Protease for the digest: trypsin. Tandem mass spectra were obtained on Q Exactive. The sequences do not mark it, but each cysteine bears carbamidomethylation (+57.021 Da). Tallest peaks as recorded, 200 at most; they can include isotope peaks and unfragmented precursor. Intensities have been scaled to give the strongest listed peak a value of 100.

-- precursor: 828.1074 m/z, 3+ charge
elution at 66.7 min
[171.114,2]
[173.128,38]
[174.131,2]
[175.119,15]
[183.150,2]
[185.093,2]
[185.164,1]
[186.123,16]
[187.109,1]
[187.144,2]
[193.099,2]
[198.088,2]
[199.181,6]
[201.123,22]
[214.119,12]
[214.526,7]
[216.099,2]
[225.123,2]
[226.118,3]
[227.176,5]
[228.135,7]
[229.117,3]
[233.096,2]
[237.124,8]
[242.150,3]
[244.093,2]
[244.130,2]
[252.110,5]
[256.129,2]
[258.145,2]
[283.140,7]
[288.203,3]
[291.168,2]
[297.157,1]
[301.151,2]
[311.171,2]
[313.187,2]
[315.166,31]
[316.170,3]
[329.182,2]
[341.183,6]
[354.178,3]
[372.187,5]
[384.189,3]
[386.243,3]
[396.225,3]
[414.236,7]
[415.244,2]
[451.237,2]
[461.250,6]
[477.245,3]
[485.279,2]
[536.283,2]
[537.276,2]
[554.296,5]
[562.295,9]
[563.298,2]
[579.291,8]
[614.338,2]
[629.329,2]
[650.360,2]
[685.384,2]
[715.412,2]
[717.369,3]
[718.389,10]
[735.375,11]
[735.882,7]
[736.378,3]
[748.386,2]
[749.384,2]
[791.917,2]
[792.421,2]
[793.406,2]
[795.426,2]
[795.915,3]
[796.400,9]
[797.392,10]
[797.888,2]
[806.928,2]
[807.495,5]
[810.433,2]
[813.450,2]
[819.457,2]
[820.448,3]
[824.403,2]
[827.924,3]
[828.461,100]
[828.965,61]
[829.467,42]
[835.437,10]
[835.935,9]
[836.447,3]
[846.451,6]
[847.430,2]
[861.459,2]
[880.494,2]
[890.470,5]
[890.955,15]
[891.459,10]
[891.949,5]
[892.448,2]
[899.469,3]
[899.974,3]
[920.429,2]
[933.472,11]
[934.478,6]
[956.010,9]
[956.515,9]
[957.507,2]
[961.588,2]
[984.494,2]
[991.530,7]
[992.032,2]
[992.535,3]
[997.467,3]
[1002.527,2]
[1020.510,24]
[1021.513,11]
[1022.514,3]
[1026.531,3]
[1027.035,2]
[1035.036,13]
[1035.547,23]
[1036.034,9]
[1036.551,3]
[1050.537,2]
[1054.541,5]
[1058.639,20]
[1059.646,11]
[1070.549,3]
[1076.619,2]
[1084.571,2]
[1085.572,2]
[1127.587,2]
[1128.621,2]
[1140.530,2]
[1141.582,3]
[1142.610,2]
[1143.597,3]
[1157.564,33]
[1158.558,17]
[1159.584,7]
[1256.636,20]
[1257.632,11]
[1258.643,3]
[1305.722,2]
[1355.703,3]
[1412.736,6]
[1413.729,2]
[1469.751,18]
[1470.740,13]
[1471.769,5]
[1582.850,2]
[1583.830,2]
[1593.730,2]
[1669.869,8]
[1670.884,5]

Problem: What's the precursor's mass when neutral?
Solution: Result 2481.300 Da; calc: (m/z − 1.00728) × 3.

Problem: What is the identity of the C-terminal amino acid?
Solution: The residue is arginine (R).

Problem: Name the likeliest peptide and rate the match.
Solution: SINVSALQSLGGVVHSSQGVTGTQR
Estimated probability: 99%
Could also be: none close

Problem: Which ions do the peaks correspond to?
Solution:
171.114 internal LG
173.128 a2+
174.131 a2+ M+1
175.119 y1+
186.123 internal NV-CO
187.109 internal VS
198.088 internal QS-H2O
201.123 b2+
214.119 internal NV
216.099 internal QS
228.135 internal IN
242.150 internal LQ
258.145 internal VSA
283.140 internal NVS-H2O
297.157 b3-H2O+
301.151 internal NVS
311.171 internal LQS-H2O
313.187 internal ALQ
315.166 b3+
316.170 b3+ M+1
329.182 internal LQS
372.187 internal NVSA
386.243 a4+
396.225 b4-H2O+
414.236 b4+
461.250 y4+
554.296 b6-H2O+
562.295 y5+
563.298 y5+ M+1
579.291 y11++
685.384 b7+
718.389 y7+
735.375 y15++
735.882 y15++ M+1
736.378 y15++ M+2
791.917 y16++
792.421 y16++ M+1
795.426 b8-H2O+
810.433 b17-NH3++
813.450 b8+
835.437 y17++
835.935 y17++ M+1
846.451 y8+
890.470 y18-H2O++
890.955 y18-NH3++
891.459 y18-NH3++ M+1
899.469 y18++
899.974 y18++ M+1
933.472 y9+
934.478 y9+ M+1
956.010 y19++
956.515 y19++ M+1
991.530 y20++
992.032 y20++ M+1
992.535 y20++ M+2
1002.527 b21-H2O++
1020.510 y10+
1021.513 y10+ M+1
1022.514 y10+ M+2
1026.531 y21-NH3++
1027.035 y21-NH3++ M+1
1035.036 y21++
1035.547 y21++ M+1
1084.571 y22++
1127.587 b12+
1140.530 y11-NH3+
1141.582 y23++
1157.564 y11+
1158.558 y11+ M+1
1256.636 y12+
1257.632 y12+ M+1
1258.643 y12+ M+2
1355.703 y13+
1412.736 y14+
1413.729 y14+ M+1
1469.751 y15+
1582.850 y16+
1669.869 y17+
1670.884 y17+ M+1

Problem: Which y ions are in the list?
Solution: y1, y4, y5, y7, y8, y9, y10, y11, y12, y13, y14, y15, y16, y17, y18, y19, y20, y21, y22 and y23.

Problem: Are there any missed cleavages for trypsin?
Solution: Missed sites: 0.